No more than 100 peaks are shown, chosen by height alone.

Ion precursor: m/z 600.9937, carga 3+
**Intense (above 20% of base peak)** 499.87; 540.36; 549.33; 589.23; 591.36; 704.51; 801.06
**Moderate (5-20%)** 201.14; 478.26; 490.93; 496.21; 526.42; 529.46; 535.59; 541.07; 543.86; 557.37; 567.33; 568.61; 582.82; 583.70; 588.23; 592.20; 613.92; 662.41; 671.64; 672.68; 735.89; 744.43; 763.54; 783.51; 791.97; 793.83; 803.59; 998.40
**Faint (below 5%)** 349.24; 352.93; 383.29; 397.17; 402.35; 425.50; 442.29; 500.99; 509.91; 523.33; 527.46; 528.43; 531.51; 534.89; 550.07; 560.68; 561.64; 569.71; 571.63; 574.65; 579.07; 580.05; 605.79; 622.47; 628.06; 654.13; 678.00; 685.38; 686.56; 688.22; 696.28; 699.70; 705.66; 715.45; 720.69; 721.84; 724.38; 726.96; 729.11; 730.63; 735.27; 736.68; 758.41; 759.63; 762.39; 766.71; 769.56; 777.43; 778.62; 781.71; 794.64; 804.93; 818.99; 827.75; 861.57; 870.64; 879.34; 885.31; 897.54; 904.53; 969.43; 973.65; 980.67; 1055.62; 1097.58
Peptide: AEIKDPENTVILETTK (99%)
PTMs: none; Chemical formula: C78H133N19O29; Monoisotopic mass: 1799.9517 Da; Precursor mass error: +4.2 ppm; Matched intensity: 55%; Bond coverage: 11 of 15; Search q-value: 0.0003; Stretches of unproven order: A1-E2, P6-E7, T14-K16
Peak annotations:
mz,ion
201.14,b2
349.24,y3
442.29,b4
478.26,y4
490.93,b9-H2O²⁺ or y13-H2O³⁺
499.87,b9²⁺
540.36,b5-NH3 or b10-H2O²⁺
549.33,b10²⁺
557.37,b5
591.36,y5
592.20,y5 isotope
662.41,b12²⁺
704.51,y6
705.66,y6 isotope
744.43,y13²⁺
783.51,b7
791.97,y14-H2O²⁺
801.06,y14²⁺
803.59,y7
897.54,b8
904.53,y8
1097.58,b10

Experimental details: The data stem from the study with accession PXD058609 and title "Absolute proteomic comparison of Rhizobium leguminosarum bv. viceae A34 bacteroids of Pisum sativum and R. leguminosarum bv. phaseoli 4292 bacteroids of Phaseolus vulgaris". Proteins were proteolysed with trypsin. Spectra were acquired by CID fragmentation; the instrument was LTQ Orbitrap. Fragments were measured at unit resolution, so match them within 0.5 m/z.